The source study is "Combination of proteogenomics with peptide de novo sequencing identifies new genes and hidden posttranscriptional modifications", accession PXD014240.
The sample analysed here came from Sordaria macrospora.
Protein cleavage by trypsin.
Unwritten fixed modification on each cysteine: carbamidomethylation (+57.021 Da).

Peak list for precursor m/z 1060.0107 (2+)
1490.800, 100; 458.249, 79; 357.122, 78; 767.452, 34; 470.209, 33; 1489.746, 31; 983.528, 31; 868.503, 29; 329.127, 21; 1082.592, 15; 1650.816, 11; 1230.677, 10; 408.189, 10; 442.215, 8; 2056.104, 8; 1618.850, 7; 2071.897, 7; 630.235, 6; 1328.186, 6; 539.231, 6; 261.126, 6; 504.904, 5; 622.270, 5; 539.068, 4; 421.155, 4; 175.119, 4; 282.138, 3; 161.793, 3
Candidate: CN(-17.03)VLCPYFVDTPIVPWR
Posterior probability: 75%
Peak labels:
458.249 y3
357.122 b3
767.452 y6
470.209 b4
983.528 y8
868.503 y7
329.127 a3
1082.592 y9
408.189 int(PYF)
630.235 b5
421.155 int(CPY)
175.119 y1